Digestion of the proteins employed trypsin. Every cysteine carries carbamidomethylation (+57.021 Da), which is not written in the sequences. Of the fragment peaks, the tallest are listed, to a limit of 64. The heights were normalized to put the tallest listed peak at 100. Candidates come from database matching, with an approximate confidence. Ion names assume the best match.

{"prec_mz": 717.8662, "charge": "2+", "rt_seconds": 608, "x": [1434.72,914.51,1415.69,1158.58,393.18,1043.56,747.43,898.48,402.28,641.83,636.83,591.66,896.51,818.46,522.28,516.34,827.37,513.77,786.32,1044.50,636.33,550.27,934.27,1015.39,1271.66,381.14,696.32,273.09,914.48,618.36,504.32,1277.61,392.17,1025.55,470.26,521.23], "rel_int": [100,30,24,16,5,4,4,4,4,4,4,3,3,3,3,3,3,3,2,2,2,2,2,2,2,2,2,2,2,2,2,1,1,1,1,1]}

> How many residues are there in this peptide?
It contains 12 residues.

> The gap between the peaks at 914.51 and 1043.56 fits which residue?
Observed 129.05, residue mass 129.04, matched to glutamate (E).

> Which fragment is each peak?
402.28	y3
618.36	y5
914.51	y8
1043.56	y9
522.28	y9 2+
1158.58	y10
1271.66	y11
636.33	y11 2+
521.23	b4
896.51	y8-H2O
1025.55	y9-H2O
513.77	y9-NH3 2+
1434.72	prec

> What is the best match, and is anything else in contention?
1. YLDEPAQDTVKR [almost certain, 99%]

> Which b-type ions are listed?
b4.